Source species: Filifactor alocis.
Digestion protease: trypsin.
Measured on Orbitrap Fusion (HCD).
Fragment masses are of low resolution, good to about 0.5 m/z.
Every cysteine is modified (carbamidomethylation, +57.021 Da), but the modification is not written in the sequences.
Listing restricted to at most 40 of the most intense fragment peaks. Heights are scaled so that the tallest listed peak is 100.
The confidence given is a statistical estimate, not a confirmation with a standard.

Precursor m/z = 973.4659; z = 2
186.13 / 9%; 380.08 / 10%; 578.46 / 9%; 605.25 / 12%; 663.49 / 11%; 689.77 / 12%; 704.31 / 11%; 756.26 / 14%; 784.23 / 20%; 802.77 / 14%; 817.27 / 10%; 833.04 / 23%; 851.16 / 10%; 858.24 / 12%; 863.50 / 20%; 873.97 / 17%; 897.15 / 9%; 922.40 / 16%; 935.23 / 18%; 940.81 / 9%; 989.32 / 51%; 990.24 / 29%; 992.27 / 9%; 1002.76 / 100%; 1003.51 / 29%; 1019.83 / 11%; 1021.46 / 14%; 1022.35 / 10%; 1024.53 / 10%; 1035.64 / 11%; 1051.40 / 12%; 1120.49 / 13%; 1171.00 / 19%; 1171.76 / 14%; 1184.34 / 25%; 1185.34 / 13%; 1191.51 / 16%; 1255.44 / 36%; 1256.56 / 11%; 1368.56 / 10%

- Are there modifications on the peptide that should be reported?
  Yep: oxidation on M11.

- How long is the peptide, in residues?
  Number of residues: 18.

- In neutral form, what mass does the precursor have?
  The calculation (m/z − 1.00728) × 2 returns 1944.917 Da.

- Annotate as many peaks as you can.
    605.25 y5
  704.31 y6 +V
  922.40 y8 +M(+15.99)A
  1021.46 y9 +V
  1184.34 y10 +Y
  1255.44 y11 +A
  1368.56 y12 +L
  186.13 b2 +GQ
  1024.53 b10
  1003.51 y9-H2O
  1022.35 y9 M+1
  1185.34 y10 M+1
  1256.56 y11 M+1

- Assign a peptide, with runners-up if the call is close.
  GQGGDYLAYVM(+15.99)AVEELSK
P(correct): 0.99